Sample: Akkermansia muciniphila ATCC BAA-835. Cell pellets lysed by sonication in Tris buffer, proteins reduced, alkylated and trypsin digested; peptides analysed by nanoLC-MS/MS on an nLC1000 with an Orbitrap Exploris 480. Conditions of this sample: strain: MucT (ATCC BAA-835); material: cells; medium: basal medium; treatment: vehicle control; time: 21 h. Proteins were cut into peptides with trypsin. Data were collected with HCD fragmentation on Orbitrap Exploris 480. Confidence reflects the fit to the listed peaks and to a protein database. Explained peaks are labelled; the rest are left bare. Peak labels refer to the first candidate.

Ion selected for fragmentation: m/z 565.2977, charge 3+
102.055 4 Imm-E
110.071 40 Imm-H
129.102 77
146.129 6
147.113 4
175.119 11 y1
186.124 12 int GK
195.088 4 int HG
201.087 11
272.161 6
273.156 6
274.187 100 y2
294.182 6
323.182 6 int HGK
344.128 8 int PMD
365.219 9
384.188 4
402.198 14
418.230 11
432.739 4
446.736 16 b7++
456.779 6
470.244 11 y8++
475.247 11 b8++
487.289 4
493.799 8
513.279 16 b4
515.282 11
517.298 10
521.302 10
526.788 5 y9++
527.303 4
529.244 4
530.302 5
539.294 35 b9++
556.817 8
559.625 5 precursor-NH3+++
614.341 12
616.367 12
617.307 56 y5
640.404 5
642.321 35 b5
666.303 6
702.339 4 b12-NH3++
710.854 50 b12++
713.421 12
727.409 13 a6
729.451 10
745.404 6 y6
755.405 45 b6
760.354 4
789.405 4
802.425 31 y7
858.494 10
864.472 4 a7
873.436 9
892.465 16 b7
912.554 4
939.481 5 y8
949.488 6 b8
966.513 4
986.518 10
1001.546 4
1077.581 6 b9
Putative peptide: RLNEEIHGKPMDVR - 99%
Elemental formula: C71H120N24O22S
Backbone bonds with an ion: 8 of 13
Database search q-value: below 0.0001
Protein match: NUDIX hydrolase (Amuc_0278, B2UMR4)
Position in protein: 183-196
Observed mass: 1692.871 Da
Order not shown by the fragments: R1-E4, P10-D12
Probably mixed in: SGKEIVVKAEA, 2+, precursor 565.82. Ions: b3 273.156, b4 402.198, y4 418.230, b5 515.282, y5 517.298, y6 616.367, b7 713.421, y7 729.451, y8 858.494, b9 912.554